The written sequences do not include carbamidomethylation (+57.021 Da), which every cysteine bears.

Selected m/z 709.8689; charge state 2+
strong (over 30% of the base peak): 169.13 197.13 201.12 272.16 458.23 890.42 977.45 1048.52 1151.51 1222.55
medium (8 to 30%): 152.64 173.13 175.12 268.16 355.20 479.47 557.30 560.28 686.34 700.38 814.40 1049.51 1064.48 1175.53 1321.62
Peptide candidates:
* SLAVAYQEVPEGR (almost certain)
Modified residues: none | Elemental formula: C62H99N17O21 | Monoisotopic mass: 1417.7201 Da | Share of listed intensity explained: 39% | Cleavages seen: 9 of 12 | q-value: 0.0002 | Observed mass: 1417.723 Da | Residues the ladder does not order: S1-L2, P10-G12
Fragment assignments:
175.12  y1
458.23  y4
557.30  y5
686.34  y6
814.40  y7
977.45  y8
1048.52  y9
201.12  b2
272.16  b3
173.13  a2

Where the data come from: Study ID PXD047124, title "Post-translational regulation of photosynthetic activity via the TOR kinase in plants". The sample was sourced from Nicotiana benthamiana. Experimental condition: material: leaf; treatment: biotin labelling; extract: streptavidin enrichment of biotinylated proteins. The digesting enzyme was trypsin. Acquired on Q Exactive with HCD.